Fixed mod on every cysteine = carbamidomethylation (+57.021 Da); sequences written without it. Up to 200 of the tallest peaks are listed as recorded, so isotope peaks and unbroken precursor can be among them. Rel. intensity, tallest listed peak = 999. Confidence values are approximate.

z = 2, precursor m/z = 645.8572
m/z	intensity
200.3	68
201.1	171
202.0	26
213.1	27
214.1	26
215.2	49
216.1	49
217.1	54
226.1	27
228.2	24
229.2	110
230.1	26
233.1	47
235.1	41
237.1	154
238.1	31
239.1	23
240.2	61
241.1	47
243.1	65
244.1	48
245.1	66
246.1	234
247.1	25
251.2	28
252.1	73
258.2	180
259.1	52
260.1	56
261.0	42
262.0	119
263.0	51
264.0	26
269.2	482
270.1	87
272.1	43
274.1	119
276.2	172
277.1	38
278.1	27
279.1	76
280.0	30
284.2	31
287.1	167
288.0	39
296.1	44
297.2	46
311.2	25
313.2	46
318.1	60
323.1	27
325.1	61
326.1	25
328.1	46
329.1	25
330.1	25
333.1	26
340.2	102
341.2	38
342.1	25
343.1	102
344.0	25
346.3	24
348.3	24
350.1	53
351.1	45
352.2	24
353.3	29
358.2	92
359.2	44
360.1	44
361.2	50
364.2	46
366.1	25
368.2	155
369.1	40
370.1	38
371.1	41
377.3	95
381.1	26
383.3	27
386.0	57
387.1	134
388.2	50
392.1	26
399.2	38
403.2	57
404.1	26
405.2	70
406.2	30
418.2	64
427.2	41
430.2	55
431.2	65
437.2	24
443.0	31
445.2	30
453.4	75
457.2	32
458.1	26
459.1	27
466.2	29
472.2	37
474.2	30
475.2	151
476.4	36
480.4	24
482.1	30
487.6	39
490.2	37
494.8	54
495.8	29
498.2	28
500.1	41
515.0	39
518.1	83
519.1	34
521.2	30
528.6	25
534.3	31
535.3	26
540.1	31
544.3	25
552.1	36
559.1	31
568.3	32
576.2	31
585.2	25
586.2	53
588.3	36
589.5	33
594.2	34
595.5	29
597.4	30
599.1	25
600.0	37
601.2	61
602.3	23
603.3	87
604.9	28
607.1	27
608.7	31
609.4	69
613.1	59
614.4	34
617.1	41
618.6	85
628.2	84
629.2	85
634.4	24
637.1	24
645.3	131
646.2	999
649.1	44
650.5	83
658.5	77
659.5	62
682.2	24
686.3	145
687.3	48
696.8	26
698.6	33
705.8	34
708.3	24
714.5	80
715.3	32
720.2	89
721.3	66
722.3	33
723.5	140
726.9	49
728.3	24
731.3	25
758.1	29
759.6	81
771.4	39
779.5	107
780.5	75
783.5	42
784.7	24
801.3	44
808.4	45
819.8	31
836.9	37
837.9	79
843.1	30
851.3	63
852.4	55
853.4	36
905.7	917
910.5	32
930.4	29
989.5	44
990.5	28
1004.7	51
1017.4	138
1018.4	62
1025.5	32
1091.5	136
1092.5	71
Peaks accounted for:
- 475.2: y4+
- 588.3: y5+
- 808.4: y7+
- 905.7: y8+
- 453.4: y8++
- 1091.5: y10+
- 287.1: b3+
- 269.2: b3-H2O+
- 368.2: b4-H2O+
- 466.2: b5-NH3+
- 629.2: b6-NH3+
- 686.3: b7-NH3+
- 358.2: a4+
- 687.3: b7-NH3+ isotope
- 1092.5: y10+ isotope
Candidate peptides:
* AQSVPYGISQIK (confidence 99%)
Chemical formula: C58H95N15O18; Monoisotopic mass: 1289.6980 Da; Explained intensity: 21%; Cleavages seen: 6 of 11; From protein: Subtilisin E (aprE, P04189); Protein positions: 107-118; Species: Bacillus subtilis; Precursor neutral mass: 1289.700 Da

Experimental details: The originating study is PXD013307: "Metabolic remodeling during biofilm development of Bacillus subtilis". Taxonomy: Bacillus subtilis subsp. subtilis NCIB 3610 = ATCC 6051 = DSM 10. Conditions of this sample: strain: NCIB 3610; material: pellicle biofilm cells; time: 32 h. Proteins were digested with trypsin. Dissociation method: HCD. Fragment m/z values are accurate only to about 0.5.